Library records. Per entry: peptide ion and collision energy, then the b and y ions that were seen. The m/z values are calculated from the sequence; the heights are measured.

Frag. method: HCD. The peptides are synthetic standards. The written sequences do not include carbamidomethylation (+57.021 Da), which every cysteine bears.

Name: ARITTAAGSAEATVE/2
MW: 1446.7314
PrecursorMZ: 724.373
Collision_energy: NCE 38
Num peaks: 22
148.060 490 y1
228.146 100 b2
247.129 639 y2
341.230 50 b3
343.203 170 b7++
348.177 30 y3
371.714 120 b8++
415.230 250 b9++
450.749 70 b10++
515.270 80 b11++
543.325 120 b5
550.788 10 b12++
601.312 50 b13++
614.362 450 b6
685.399 519 b7
742.421 490 b8
829.453 679 b9
900.490 929 b10
1029.532 999 b11
1100.569 300 b12
1201.617 190 b13
1300.686 10 b14

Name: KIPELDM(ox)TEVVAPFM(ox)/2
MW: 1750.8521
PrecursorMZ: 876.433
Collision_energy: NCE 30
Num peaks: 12
166.053 170 y1
242.186 10 b2
313.122 230 y2
410.174 999 y3
481.212 260 y4
537.263 10 b9++
586.797 20 b10++
696.393 20 b6
1073.518 40 b9
1172.587 80 b10
1271.655 90 b11
1342.692 210 b12

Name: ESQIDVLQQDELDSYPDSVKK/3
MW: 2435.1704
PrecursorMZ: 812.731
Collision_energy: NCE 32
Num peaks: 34
147.113 110 y1
217.082 70 b2
275.208 210 y2
337.198 70 y6++
345.140 250 b3
374.276 50 y3
418.729 10 y7++
458.225 50 b4
461.308 230 y4
462.245 20 y8++
519.759 20 y9++
573.251 60 b5
576.335 60 y5
640.822 20 y11++
672.320 80 b6
673.388 999 y6
698.336 50 y12++
762.365 80 y13++
785.404 40 b7
826.394 120 y14++
836.451 180 y7
882.936 310 y15++
913.463 20 b8
923.483 410 y8
932.470 100 y16++
989.984 260 y17++
1038.510 450 y9
1046.526 110 y18++
1151.594 210 y10
1280.637 130 y11
1395.664 210 y12
1523.722 130 y13
1651.781 60 y14
1764.865 10 y15

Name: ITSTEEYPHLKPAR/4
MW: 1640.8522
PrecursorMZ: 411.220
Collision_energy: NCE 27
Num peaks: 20
175.119 190 y1
215.139 170 b2
273.505 20 y7+++
327.859 30 y8+++
343.209 230 y3
361.227 390 y6++
409.753 999 y7++
447.570 50 y11+++
471.304 260 y4
476.581 20 y12+++
491.285 350 y8++
532.261 40 b5
555.806 420 y9++
584.388 320 y5
620.328 539 y10++
661.304 30 b6
670.852 370 y11++
714.367 100 y12++
721.447 120 y6
818.500 260 y7

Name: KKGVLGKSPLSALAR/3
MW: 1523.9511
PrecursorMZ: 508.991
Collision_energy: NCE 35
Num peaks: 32
129.102 809 b2++
175.119 150 y1
246.156 40 y2
257.197 120 b2
314.219 20 b3
356.247 40 b7++
359.240 110 y3
364.227 430 y7++
399.763 110 b8++
407.743 60 y8++
413.287 50 b4
430.277 190 y4
448.290 30 b9++
471.790 30 y9++
500.301 60 y10++
504.832 50 b10++
517.309 999 y5
526.371 100 b5
548.348 20 b11++
556.843 80 y11++
583.393 120 b6
606.377 20 y12++
630.393 360 y6
634.888 190 y13++
698.935 200 y14++
711.488 160 b7
727.446 669 y7
798.520 90 b8
814.478 350 y8
942.573 30 y9
999.595 110 y10
1112.679 30 y11

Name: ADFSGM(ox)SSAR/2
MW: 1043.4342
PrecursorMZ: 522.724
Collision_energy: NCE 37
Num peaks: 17
175.119 159 y1
187.071 348 b2
246.156 72 y2
284.131 43 y5++
312.642 29 y6++
333.188 145 y3
334.140 72 b3
356.158 43 y7++
420.220 449 y4
421.172 14 b4
429.692 43 y8++
478.193 14 b5
567.255 145 y5
624.277 767 y6
711.309 999 y7
858.377 174 y8
973.404 29 y9

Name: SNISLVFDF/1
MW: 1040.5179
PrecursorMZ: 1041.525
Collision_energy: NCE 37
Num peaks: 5
202.082 999 b2
281.113 80 y2
315.166 290 b3
402.198 170 b4
515.282 70 b5